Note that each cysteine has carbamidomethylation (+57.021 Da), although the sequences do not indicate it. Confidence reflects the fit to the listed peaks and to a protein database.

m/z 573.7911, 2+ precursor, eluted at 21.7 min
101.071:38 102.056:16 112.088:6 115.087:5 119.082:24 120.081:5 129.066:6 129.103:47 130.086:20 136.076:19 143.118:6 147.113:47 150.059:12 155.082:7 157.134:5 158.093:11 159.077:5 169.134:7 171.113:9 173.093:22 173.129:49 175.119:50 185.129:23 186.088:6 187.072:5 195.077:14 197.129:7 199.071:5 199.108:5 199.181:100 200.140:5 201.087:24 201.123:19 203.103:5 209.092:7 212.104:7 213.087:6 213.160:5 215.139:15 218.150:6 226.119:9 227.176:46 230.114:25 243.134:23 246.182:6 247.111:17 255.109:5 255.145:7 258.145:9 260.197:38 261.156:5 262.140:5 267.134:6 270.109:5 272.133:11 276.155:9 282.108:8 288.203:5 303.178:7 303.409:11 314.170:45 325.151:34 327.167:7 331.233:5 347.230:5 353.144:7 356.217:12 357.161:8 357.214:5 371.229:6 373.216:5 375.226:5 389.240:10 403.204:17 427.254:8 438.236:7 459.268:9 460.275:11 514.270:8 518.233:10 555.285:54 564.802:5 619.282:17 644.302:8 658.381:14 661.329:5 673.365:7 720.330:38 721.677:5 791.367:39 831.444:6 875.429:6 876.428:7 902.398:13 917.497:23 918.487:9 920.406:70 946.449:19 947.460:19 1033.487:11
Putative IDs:
  ILEATTDNNR - near certain
PTMs: none
Elemental formula: C46H79N15O19
Calculated monoisotopic mass: 1145.5677 Da
Cleavages seen: 8 of 9
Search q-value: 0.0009
Precursor neutral mass: 1145.568 Da
Marked peaks:
mz,ion
102.056,imm E
112.088,imm R-NH3
158.093,y1-NH3
175.119,y1
199.181,a2
227.176,b2
272.133,y2-NH3
314.170,internal LEA
356.217,b3
403.204,y3
427.254,b4
518.233,y4
619.282,y5
720.330,y6
791.367,y7
902.398,y8-H2O
920.406,y8
1033.487,y9

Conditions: Organisms in this study: Homo sapiens and Mus musculus. Digestion: trypsin. The fragments were produced by HCD.